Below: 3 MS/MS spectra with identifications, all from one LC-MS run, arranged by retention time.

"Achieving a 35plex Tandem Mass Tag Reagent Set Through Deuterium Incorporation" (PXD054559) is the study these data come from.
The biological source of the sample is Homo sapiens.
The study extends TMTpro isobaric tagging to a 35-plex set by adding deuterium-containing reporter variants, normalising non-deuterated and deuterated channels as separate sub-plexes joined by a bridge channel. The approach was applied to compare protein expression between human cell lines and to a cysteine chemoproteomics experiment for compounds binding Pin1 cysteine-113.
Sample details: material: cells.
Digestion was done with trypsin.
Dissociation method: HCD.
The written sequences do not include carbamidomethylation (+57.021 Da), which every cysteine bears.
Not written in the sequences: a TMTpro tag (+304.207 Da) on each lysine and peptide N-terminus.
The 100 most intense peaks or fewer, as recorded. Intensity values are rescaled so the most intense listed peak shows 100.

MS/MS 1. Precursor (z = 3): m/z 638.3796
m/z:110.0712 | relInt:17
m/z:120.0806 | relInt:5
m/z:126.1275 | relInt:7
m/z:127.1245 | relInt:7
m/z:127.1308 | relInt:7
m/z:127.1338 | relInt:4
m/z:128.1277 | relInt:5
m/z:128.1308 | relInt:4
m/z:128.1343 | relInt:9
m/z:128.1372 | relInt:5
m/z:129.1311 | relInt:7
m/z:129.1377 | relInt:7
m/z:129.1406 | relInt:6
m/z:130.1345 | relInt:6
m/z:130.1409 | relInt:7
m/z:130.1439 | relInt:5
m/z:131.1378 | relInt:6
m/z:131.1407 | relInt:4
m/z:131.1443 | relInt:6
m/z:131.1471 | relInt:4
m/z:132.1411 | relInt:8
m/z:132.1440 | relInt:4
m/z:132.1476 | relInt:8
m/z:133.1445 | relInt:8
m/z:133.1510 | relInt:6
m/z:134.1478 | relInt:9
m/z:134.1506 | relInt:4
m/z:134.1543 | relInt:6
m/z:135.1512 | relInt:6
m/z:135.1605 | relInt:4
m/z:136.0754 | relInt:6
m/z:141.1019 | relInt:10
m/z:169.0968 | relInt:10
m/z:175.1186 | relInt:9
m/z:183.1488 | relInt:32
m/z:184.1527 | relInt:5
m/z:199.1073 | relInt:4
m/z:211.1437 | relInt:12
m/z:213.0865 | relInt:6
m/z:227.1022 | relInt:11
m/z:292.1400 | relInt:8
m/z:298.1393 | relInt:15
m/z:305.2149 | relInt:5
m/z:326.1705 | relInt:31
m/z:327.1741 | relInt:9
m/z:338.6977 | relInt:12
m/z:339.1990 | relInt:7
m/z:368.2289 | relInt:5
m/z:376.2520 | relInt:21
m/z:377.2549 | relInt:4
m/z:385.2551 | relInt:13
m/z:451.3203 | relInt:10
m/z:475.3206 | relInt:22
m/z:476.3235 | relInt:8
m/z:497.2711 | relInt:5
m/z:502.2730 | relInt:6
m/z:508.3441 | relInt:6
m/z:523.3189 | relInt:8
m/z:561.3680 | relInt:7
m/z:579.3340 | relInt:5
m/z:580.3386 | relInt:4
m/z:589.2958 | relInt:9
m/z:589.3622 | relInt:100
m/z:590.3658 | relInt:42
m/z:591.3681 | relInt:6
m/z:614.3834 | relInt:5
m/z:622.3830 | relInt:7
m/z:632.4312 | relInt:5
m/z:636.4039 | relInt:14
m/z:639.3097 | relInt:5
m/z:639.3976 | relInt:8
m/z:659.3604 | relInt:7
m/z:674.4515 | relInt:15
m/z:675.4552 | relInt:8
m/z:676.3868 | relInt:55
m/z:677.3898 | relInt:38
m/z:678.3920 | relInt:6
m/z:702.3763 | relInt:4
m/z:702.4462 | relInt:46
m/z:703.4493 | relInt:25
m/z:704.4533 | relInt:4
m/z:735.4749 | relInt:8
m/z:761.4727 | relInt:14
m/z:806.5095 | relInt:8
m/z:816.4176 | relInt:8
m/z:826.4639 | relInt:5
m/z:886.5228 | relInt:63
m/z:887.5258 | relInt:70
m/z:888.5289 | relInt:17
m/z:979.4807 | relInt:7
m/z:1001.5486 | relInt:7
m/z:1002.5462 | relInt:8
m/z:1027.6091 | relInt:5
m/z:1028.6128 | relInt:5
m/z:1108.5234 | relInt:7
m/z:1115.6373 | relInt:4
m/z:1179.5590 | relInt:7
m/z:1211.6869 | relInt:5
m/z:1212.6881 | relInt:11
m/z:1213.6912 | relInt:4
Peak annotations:
Imm-H	110.0712
reporter ion	126.1275
reporter ion	127.1245
reporter ion	127.1308
reporter ion	127.1338
reporter ion	128.1277
reporter ion	128.1308
reporter ion	128.1343
reporter ion	128.1372
reporter ion	129.1311
reporter ion	129.1377
reporter ion	129.1406
reporter ion	130.1345
reporter ion	130.1409
reporter ion	130.1439
reporter ion	131.1378
reporter ion	131.1407
reporter ion	131.1443
reporter ion	131.1471
reporter ion	132.1411
reporter ion	132.1440
reporter ion	132.1476
reporter ion	133.1445
reporter ion	133.1510
reporter ion	134.1478
reporter ion	134.1506
reporter ion	134.1543
reporter ion	135.1512
reporter ion	135.1605
y1	175.1186
IP-CO internal	183.1488
IP-CO internal isotope	184.1527
IP internal	211.1437
DP internal	213.0865
PGH internal	292.1400
whole tag	305.2149
PLD internal	326.1705
PLD internal isotope	327.1741
y6^2	338.6977
y6^2 isotope	339.1990
y3-NH3	368.2289
b1	376.2520
b1 isotope	377.2549
y3	385.2551
b2	475.3206
b2 isotope	476.3235
PLPGH internal	502.2730
a3	561.3680
y5	579.3340
b3	589.3622
b3 isotope	590.3658
b3 2nd isotope	591.3681
y6-NH3	659.3604
a4	674.4515
a4 isotope	675.4552
y6	676.3868
y6 isotope	677.3898
y6 2nd isotope	678.3920
b4	702.4462
b4 isotope	703.4493
b4 2nd isotope	704.4533
y8	886.5228
y8 isotope	887.5258
y8 2nd isotope	888.5289
y9	1001.5486
y9 isotope	1002.5462
b7	1027.6091
b7 isotope	1028.6128
y11	1211.6869
Candidate: AVNIPLDPLPGHPLR
Match probability: 99%
Chemical formula: C82[13C]7H146N22[15N]2O22 | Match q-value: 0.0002

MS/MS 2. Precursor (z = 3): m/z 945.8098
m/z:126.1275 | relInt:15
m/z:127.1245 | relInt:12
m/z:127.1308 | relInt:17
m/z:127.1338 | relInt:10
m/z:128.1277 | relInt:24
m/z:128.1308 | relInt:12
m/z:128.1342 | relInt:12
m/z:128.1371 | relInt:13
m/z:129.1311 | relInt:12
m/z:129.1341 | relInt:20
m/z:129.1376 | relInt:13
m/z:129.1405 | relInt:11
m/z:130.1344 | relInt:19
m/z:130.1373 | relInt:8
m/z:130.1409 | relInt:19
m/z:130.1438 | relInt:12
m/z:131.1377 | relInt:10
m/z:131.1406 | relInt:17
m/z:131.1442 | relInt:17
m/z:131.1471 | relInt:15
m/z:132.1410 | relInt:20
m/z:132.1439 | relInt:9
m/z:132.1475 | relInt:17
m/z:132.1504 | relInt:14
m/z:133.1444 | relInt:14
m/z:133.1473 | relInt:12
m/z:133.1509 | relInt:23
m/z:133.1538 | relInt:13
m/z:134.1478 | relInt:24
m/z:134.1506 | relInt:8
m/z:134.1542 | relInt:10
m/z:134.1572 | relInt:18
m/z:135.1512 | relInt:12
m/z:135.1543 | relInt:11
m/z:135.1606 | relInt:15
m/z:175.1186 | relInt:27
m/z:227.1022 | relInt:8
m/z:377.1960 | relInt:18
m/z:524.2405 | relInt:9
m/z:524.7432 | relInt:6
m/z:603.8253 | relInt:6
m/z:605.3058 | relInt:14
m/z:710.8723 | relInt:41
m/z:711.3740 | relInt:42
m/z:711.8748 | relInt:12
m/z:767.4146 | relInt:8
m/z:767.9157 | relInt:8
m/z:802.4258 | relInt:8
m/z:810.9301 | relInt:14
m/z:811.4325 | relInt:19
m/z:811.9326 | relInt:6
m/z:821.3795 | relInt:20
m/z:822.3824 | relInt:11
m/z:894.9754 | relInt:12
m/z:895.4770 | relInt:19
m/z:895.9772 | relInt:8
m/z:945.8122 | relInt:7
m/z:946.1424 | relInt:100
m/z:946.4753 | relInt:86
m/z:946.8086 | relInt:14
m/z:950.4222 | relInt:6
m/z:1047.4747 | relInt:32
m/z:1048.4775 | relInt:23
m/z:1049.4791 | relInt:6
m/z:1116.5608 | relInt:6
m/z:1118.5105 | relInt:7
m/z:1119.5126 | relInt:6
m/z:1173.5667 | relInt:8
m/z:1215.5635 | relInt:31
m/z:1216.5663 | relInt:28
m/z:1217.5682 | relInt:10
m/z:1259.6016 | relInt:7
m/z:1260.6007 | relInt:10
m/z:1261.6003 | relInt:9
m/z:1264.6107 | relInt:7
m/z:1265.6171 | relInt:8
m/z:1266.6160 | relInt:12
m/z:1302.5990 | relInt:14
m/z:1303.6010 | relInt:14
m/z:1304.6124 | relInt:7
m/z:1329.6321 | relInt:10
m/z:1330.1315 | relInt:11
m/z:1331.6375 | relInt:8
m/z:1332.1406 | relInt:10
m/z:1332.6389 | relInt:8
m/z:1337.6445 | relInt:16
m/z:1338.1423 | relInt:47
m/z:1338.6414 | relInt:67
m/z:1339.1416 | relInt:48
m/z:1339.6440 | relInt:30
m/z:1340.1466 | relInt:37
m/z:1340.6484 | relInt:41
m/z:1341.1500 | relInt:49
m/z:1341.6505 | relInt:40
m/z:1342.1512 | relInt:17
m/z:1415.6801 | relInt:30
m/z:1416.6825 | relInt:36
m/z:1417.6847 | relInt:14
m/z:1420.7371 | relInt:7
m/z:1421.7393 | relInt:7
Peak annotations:
reporter ion	126.1275
reporter ion	127.1245
reporter ion	127.1308
reporter ion	127.1338
reporter ion	128.1277
reporter ion	128.1308
reporter ion	128.1342
reporter ion	128.1371
reporter ion	129.1311
reporter ion	129.1341
reporter ion	129.1376
reporter ion	129.1405
reporter ion	130.1344
reporter ion	130.1373
reporter ion	130.1409
reporter ion	130.1438
reporter ion	131.1377
reporter ion	131.1406
reporter ion	131.1442
reporter ion	131.1471
reporter ion	132.1410
reporter ion	132.1439
reporter ion	132.1475
reporter ion	132.1504
reporter ion	133.1444
reporter ion	133.1473
reporter ion	133.1509
reporter ion	133.1538
reporter ion	134.1478
reporter ion	134.1506
reporter ion	134.1542
reporter ion	134.1572
reporter ion	135.1512
reporter ion	135.1543
reporter ion	135.1606
y1	175.1186
PE internal	227.1022
y3	377.1960
y9^2	524.2405
y9^2 isotope	524.7432
b7^2	603.8253
y5	605.3058
b9^2	710.8723
b9^2 isotope	711.3740
b9^2 2nd isotope	711.8748
b10^2	767.4146
b10^2 isotope	767.9157
b11^2	810.9301
b11^2 isotope	811.4325
b11^2 2nd isotope	811.9326
y7	821.3795
y7 isotope	822.3824
b13^2	894.9754
b13^2 isotope	895.4770
b13^2 2nd isotope	895.9772
prec^3	945.8122
y8	950.4222
y9	1047.4747
y9 isotope	1048.4775
y9 2nd isotope	1049.4791
y10	1118.5105
y10 isotope	1119.5126
y11	1215.5635
y11 isotope	1216.5663
y11 2nd isotope	1217.5682
y12	1302.5990
y12 isotope	1303.6010
y12 2nd isotope	1304.6124
y13	1415.6801
y13 isotope	1416.6825
y13 2nd isotope	1417.6847
b9	1420.7371
b9 isotope	1421.7393
Candidate: WSTLREEVDLSPAPESEVEAMR
Match probability: 99%
Chemical formula: C116[13C]7H196N30[15N]2O42S | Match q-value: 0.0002

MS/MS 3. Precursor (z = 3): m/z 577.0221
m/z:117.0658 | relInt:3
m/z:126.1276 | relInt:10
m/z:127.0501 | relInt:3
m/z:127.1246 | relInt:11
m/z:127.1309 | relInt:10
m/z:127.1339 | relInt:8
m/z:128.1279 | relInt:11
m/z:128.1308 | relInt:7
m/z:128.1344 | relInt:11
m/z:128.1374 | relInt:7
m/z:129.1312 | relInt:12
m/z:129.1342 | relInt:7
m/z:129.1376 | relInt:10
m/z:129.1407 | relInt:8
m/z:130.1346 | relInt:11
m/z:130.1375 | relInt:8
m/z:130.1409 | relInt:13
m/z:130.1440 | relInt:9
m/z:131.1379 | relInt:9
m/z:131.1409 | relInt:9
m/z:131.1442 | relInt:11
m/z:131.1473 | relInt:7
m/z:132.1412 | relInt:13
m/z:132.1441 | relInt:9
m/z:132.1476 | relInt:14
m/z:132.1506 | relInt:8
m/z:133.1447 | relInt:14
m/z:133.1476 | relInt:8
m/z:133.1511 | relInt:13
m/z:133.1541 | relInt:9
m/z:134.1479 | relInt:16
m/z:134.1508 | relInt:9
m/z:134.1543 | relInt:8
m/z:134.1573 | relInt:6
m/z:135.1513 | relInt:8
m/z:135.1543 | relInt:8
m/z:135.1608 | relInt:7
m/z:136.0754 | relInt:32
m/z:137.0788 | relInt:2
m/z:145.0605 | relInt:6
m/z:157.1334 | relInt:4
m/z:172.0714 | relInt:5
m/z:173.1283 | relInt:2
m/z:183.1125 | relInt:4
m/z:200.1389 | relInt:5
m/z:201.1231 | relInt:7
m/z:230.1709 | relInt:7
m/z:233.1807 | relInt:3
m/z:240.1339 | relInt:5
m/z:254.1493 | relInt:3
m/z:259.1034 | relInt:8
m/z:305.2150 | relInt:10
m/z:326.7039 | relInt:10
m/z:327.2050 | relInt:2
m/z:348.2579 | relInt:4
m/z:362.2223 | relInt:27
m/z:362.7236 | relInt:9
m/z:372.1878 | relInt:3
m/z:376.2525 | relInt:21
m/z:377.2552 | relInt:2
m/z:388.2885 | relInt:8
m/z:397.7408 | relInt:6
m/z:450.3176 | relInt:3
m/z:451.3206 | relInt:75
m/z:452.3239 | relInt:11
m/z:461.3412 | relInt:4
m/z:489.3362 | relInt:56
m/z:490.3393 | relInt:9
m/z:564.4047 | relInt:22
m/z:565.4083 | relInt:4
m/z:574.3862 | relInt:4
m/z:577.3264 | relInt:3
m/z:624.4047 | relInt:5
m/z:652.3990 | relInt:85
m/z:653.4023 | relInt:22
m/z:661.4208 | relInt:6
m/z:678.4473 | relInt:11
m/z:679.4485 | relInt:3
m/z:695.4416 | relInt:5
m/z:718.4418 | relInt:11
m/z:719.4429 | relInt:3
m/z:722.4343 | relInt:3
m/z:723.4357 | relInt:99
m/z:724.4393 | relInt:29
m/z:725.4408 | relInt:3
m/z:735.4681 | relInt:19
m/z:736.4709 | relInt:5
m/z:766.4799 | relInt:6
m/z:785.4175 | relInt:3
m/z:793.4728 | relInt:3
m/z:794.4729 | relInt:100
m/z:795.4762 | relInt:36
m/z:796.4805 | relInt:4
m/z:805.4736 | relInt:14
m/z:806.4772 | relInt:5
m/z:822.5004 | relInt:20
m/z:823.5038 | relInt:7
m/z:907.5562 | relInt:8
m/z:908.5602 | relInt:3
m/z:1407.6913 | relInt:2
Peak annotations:
SG-CO internal	117.0658
reporter ion	126.1276
SG-H2O internal	127.0501
reporter ion	127.1246
reporter ion	127.1309
reporter ion	127.1339
reporter ion	128.1279
reporter ion	128.1308
reporter ion	128.1344
reporter ion	128.1374
reporter ion	129.1312
reporter ion	129.1342
reporter ion	129.1376
reporter ion	129.1407
reporter ion	130.1346
reporter ion	130.1375
reporter ion	130.1409
reporter ion	130.1440
reporter ion	131.1379
reporter ion	131.1409
reporter ion	131.1442
reporter ion	131.1473
reporter ion	132.1412
reporter ion	132.1441
reporter ion	132.1476
reporter ion	132.1506
reporter ion	133.1447
reporter ion	133.1476
reporter ion	133.1511
reporter ion	133.1541
reporter ion	134.1479
reporter ion	134.1508
reporter ion	134.1543
reporter ion	134.1573
reporter ion	135.1513
reporter ion	135.1543
reporter ion	135.1608
Imm-Y	136.0754
Imm-Y isotope	137.0788
SG internal	145.0605
GN internal	172.0714
LS-CO internal	173.1283
LS-H2O internal	183.1125
LS internal	201.1231
SGN internal	259.1034
whole tag	305.2150
a1	348.2579
LSGN internal	372.1878
b1	376.2525
b1 isotope	377.2552
y1	451.3206
y1 isotope	452.3239
a2	461.3412
b2	489.3362
b2 isotope	490.3393
y2	564.4047
y2 isotope	565.4083
a3	624.4047
b3	652.3990
b3 isotope	653.4023
y3-NH3	661.4208
y3	678.4473
y3 isotope	679.4485
a4	695.4416
y4-NH3	718.4418
y4-NH3 isotope	719.4429
b4	723.4357
b4 isotope	724.4393
b4 2nd isotope	725.4408
y4	735.4681
y4 isotope	736.4709
a5	766.4799
b5	794.4729
b5 isotope	795.4762
b5 2nd isotope	796.4805
y5-NH3	805.4736
y5-NH3 isotope	806.4772
y5	822.5004
y5 isotope	823.5038
b6	907.5562
b6 isotope	908.5602
Candidate: AIYAALSGNLK
Match probability: 99%
Chemical formula: C67[13C]14H135N15[15N]4O21 | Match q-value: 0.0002